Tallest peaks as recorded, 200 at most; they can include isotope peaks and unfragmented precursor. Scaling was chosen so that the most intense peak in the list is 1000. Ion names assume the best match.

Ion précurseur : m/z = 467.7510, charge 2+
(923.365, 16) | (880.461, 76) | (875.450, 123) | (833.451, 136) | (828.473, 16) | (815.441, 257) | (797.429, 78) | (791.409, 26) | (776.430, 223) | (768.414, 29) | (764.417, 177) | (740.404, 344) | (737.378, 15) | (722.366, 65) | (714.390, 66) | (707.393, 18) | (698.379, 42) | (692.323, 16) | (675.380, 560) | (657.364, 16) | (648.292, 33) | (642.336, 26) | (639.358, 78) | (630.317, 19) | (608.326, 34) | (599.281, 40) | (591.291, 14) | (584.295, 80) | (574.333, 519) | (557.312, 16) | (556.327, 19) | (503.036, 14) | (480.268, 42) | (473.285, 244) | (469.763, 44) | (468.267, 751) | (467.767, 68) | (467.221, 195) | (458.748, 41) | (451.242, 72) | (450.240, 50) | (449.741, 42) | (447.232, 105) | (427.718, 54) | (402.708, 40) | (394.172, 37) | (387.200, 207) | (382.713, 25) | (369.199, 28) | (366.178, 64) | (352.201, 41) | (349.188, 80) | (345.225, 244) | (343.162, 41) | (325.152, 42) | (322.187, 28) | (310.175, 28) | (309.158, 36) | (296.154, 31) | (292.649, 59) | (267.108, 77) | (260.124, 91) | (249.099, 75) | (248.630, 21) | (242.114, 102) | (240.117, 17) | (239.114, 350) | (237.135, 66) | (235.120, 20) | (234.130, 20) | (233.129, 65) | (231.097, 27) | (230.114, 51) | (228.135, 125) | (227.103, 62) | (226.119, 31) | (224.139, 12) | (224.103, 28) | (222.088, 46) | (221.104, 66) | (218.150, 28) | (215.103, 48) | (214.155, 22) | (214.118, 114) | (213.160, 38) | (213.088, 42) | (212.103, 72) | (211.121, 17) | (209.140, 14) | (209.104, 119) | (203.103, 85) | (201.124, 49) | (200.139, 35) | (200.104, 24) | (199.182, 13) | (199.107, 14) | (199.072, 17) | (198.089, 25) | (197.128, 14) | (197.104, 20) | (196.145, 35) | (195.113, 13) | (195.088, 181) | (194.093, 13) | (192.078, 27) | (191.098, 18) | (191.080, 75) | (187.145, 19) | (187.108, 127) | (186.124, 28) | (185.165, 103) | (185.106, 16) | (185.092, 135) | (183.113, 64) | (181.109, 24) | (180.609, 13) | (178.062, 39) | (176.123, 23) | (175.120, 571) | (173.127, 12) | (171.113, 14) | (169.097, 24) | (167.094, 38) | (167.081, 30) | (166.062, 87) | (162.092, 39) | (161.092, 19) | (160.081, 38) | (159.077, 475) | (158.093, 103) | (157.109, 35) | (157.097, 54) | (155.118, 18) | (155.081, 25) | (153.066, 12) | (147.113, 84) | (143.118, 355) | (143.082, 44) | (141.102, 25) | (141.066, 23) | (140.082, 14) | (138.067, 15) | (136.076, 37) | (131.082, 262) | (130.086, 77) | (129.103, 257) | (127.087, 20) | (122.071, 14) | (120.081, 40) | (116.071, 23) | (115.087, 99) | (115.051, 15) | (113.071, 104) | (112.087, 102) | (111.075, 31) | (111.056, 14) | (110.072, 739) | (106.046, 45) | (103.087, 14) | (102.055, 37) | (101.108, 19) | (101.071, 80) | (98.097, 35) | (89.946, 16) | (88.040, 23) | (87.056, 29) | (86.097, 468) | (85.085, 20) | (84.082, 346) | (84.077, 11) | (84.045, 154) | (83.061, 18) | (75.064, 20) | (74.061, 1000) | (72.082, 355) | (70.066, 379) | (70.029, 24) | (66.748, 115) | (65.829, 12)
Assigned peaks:
m/z 175.120: y1+ +R
m/z 345.225: y3+ +GL
m/z 473.285: y4+ +Q
m/z 574.333: y5+ +T
m/z 675.380: y6+ +T
m/z 776.430: y7+ +T
m/z 833.451: y8+ +G
m/z 159.077: b2+ +TG
m/z 260.124: b3+ +T
m/z 157.109: y1-H2O+
m/z 158.093: y1-NH3+
m/z 556.327: y5-H2O+
m/z 657.364: y6-H2O+
m/z 815.441: y8-H2O+
m/z 141.066: b2-H2O+
m/z 242.114: b3-H2O+
m/z 343.162: b4-H2O+
m/z 74.061: a1+
m/z 131.082: a2+
m/z 458.748: precursor-H2O++
m/z 84.045: imm. Q-NH3
m/z 86.097: imm. L/I
m/z 101.071: imm. Q
m/z 112.087: imm. R-NH3
m/z 75.064: a1+ isotope
m/z 160.081: b2+ isotope
m/z 176.123: y1+ isotope
ID: TGTTTQGLR (99%)
Mods: none; Precursor error: -0.5 ppm; Share of listed intensity explained: 36%; Protein: Phosphodiesterase (SRIMR7_09980, A0ABY3YXC0); Protein positions: 4-12; Species: Streptomyces rimosus; Observed mass: 933.487 Da; Order taken from the database: G7-L8

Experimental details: The origin of the sample is Streptomyces rimosus subsp. rimosus. Recorded for this sample: material: cells. For digestion, trypsin was used. Spectrometer: Q Exactive HF. Fragment peaks have been charge-reduced to 1+ wherever their charge could be determined.